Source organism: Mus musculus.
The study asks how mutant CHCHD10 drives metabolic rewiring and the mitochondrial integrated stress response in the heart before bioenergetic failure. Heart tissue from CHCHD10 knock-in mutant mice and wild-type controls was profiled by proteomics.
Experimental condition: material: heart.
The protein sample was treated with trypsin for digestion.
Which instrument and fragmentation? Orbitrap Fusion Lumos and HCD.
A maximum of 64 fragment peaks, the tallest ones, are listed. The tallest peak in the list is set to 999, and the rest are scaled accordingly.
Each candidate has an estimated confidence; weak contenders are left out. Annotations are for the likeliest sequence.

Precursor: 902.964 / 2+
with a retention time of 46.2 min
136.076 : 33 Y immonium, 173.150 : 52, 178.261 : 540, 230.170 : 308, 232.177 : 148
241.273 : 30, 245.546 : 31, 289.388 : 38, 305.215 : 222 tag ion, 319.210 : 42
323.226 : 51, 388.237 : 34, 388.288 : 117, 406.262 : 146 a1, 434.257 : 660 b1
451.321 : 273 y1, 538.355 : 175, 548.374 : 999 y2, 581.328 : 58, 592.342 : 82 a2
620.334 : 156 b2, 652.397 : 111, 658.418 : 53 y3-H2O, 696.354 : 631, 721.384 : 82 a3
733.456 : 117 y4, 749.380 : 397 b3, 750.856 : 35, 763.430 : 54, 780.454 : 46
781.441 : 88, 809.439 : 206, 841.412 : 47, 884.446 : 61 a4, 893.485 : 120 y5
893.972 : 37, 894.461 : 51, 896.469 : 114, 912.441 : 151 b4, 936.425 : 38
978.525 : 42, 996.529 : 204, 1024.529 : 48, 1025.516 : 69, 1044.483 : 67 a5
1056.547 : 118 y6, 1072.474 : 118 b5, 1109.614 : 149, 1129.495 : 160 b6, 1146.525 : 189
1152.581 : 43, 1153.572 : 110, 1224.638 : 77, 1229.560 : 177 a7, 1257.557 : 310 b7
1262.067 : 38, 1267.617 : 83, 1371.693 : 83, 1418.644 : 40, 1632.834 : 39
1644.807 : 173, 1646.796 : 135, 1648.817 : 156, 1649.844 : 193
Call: (+304.21)-EWEYC(+57.02)GQPK(+304.21)
Reliability: 99%
Formula: C69[13C]14H123N15[15N]4O23S; Intensity explained: 48%; Protein's organism: Mus musculus; Neutral mass: 1803.913 Da; Residues whose order the peaks leave open: none